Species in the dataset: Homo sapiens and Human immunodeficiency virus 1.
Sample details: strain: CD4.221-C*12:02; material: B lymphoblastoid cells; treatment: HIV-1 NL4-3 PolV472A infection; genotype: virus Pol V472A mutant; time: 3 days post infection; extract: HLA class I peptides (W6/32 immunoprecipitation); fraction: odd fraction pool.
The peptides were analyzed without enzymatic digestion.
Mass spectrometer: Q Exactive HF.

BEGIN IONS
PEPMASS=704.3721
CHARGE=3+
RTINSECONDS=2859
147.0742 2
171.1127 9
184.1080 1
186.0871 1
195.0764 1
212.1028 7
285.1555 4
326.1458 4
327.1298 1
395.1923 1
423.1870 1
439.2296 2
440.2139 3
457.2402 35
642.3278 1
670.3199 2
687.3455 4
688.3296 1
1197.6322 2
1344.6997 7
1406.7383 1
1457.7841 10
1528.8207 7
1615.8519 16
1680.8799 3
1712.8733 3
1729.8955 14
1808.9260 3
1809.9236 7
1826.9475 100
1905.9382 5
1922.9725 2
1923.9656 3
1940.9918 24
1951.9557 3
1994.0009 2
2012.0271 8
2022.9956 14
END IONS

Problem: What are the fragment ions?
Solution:
ion	m/z
y1	147.07
b2	171.11
int(NP-CO)	184.11
int(AN)	186.09
int(NP)	212.10
b3	285.16
int(NPN)	326.15
y11	1197.63
y12	1344.70
y13	1457.78
y14	1528.82
y15	1615.85
y16-NH3	1712.87
y16	1729.90
y17-H2O	1808.93
y17-NH3	1809.92
y17	1826.95
y18-H2O	1922.97
y18-NH3	1923.97
y18	1940.99
y19-H2O	1994.00
y19	2012.03

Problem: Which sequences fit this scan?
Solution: VANPNSAIFGGARPREEVVQ
Conf.: secure

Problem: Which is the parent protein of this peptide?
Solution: Eukaryotic translation initiation factor 4H (EIF4H, Q15056, Homo sapiens), residues 225 to 244.

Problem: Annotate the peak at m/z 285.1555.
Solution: The signal at m/z 285.1555 is annotated b3: the first 3 residues (VAN), charge 1+.

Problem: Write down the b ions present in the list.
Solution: b2 and b3.

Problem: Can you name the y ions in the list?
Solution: y1, y11, y12, y13, y14, y15, y16, y17, y18 and y19.